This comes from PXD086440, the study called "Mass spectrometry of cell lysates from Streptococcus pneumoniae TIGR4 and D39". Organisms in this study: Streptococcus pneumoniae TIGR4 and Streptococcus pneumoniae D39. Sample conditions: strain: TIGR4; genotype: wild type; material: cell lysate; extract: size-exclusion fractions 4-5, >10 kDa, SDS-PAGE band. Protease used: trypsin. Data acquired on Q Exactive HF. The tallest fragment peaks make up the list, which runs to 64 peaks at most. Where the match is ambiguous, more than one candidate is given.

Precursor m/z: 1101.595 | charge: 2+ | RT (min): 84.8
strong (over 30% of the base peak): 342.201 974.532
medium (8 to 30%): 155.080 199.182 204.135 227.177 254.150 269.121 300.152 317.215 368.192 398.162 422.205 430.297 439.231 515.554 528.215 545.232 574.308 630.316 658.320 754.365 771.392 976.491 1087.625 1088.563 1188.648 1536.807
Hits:
#1 ILDAPGVNAYTLPGNEFLLGK (confidence 90%)
Modifications: none
Formula: C102H160N24O30
Cleavages seen: 9 of 20
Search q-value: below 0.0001
Taxon: Streptococcus pneumoniae
Precursor neutral mass: 2201.175 Da
Interpreted peaks:
mz,ion
155.080,internal-PG
199.182,a2
204.135,y2
227.177,b2
254.150,internal-PGV
317.215,y3
342.201,b3
368.192,internal-PGVN
430.297,y4
439.231,internal-PGVNA
545.232,internal-PGNEF
658.320,internal-PGNEFL
974.532,y9
1087.625,y10
1188.648,y11
1536.807,y14